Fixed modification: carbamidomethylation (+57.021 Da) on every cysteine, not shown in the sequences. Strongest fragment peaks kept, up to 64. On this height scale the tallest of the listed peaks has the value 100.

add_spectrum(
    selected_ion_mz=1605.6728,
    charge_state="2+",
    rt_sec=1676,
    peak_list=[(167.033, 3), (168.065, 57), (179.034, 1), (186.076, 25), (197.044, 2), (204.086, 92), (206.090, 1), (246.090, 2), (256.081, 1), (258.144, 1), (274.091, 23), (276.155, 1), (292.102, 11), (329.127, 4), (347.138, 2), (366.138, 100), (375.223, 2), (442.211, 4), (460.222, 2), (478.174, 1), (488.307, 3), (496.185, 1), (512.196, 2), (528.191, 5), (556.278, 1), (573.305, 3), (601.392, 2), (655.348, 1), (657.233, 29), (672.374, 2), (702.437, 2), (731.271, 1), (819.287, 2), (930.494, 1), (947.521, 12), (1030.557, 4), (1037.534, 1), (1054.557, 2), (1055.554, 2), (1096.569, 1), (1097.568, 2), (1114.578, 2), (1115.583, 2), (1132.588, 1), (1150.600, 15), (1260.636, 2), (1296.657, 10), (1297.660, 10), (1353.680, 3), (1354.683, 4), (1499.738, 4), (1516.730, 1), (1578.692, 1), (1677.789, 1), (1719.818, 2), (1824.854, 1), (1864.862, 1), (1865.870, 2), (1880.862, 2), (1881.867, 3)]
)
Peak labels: 276.16 [y2 +EK] | 375.22 [y3 +V] | 488.31 [y4 +L] | 601.39 [y5 +L] | 702.44 [y6 +T] | 246.09 [b2 +NM] | 347.14 [b3 +T] | 460.22 [b4 +L] | 573.31 [b5 +L] | 672.37 [b6 +V] | 258.14 [y2-H2O] | 329.13 [b3-H2O] | 442.21 [b4-H2O] | 556.28 [b5-NH3] | 655.35 [b6-NH3] | 168.07 [HexNAc-2H2O oxonium] | 186.08 [HexNAc-H2O oxonium] | 204.09 [HexNAc oxonium] | 274.09 [NeuAc-H2O oxonium] | 292.10 [NeuAc oxonium] | 366.14 [HexHexNAc oxonium] | 512.20 [HexHexNAcFuc oxonium] | 528.19 [Hex2HexNAc oxonium] | 657.23 [HexHexNAcNeuAc oxonium] | 947.52 [Y0] | 1150.60 [Y1] | 1296.66 [Y1+Fuc] | 1353.68 [Y2] | 1499.74 [Y2+Fuc] | 1677.79 [Y4] | 1297.66 [Y1+Fuc isotope] | 1354.68 [Y2 isotope]
Sequence: N[Glycan:HexNAc5Hex5Fuc1NeuAc1]MTLLVEK
Estimated confidence: probable
Modified residues: an N-glycan of composition HexNAc5Hex5Fuc1NeuAc1 on N1; Formula: C128H216N16O75S; Calculated mass: 3209.3301 Da; Precursor mass error: +0.3 ppm; Share of listed intensity explained: 91%; Measured neutral mass: 3209.331 Da; Stretches of unproven order: N1-M2, E7-K8

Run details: Protease for the digest: trypsin. The spectra were recorded with HCD fragmentation.